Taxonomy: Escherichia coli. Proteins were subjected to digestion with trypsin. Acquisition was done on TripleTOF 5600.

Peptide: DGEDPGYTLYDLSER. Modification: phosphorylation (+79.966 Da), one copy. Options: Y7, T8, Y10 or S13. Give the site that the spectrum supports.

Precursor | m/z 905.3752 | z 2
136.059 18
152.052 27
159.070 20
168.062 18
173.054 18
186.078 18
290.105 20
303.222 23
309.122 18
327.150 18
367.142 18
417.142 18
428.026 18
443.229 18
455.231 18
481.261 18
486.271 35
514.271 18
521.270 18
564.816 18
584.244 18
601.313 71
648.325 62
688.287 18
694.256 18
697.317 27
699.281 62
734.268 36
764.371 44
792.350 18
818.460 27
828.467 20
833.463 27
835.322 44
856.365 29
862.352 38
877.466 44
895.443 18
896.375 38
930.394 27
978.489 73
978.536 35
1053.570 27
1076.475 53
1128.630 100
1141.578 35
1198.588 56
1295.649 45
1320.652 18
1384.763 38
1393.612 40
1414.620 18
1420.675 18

The answer is S13, corresponding to DGEDPGYTLYDLS[Phospho]ER. Ion(s) y4 at 584.244 and y5 at 699.281: match for S13, no match for Y10. The fragment evidence, y5 at 699.281, b8 at 835.322 and y6 at 862.352, agrees with S13 but not with T8. A modification at S13 accounts for y5 at 699.281, b8 at 835.322 and y8 at 1076.475, whereas one at Y7 does not.

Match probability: 0.99
Fragment assignments:
b2	173.054
y4-H3PO4	486.271
y4	584.244
y11-H3PO4^2	648.325
y11-H2O^2	688.287
y11^2	697.317
y5	699.281
b7	734.268
y6-H3PO4	764.371
b8	835.322
precursor-H3PO4^2	856.365
y6	862.352
precursor-H2O^2	896.375
b9-H2O	930.394
y8-H3PO4	978.489
y8	1076.475
y9-H3PO4	1141.578
y10-H3PO4	1198.588
y11-H3PO4	1295.649
y11	1393.612